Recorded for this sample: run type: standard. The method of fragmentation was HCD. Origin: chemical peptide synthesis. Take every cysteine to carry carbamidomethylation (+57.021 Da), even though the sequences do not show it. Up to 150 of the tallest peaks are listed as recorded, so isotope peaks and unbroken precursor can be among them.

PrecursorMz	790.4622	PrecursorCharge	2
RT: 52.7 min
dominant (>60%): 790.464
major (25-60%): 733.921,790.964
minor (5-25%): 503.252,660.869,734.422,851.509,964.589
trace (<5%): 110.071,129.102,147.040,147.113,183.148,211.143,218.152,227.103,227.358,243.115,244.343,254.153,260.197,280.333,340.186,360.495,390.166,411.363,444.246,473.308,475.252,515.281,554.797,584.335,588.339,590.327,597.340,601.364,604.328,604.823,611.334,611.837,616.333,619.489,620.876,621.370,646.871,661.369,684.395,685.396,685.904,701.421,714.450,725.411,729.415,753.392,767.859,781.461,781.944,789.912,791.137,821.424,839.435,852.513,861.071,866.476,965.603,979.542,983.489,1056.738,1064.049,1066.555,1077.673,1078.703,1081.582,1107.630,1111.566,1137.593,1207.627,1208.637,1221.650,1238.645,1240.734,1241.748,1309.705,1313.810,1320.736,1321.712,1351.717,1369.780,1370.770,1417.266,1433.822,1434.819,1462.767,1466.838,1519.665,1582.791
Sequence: IPEYLIHLQNVLK
Reliability: 0.99
Also possible: -
Modified residues: none
Chemical formula: C75H122N18O19
Explained intensity: 86%
Cleavages seen: 12 of 12
Residues whose order the peaks leave open: none
Labelled peaks:
| m/z | ion |
|---|---|
| 110.071 | H immonium |
| 129.102 | y1-H2O+ |
| 147.113 | y1+ |
| 183.148 | a2+ |
| 211.143 | b2+ |
| 227.103 | int PE |
| 260.197 | y2+ |
| 340.186 | b3+ |
| 390.166 | int PEY |
| 473.308 | y4+ |
| 475.252 | a4+ |
| 503.252 | b4+ |
| 584.335 | y5-NH3+ |
| 588.339 | a5+ |
| 601.364 | y5+ |
| 611.334 | b10++ |
| 611.837 | b10++ isotope |
| 616.333 | b5+ |
| 620.876 | y10++ |
| 660.869 | b11++ |
| 661.369 | b11++ isotope |
| 685.396 | y11++ |
| 685.904 | y11++ isotope |
| 701.421 | a6+ |
| 714.450 | y6+ |
| 725.411 | y12-NH3++ |
| 729.415 | b6+ |
| 733.921 | y12++ |
| 734.422 | y12++ isotope |
| 753.392 | int PEYLIH |
| 781.461 | prec-H2O++ |
| 781.944 | prec-NH3++ |
| 790.464 | prec++ |
| 790.964 | prec++ isotope |
| 851.509 | y7+ |
| 852.513 | y7+ isotope |
| 866.476 | b7+ |
| 964.589 | y8+ |
| 1077.673 | y9+ |
| 1107.630 | b9+ |
| 1221.650 | b10+ |
| 1240.734 | y10+ |
| 1241.748 | y10+ isotope |
| 1320.736 | b11+ |
| 1369.780 | y11+ |
| 1433.822 | b12+ |
| 1434.819 | b12+ isotope |
| 1466.838 | y12+ |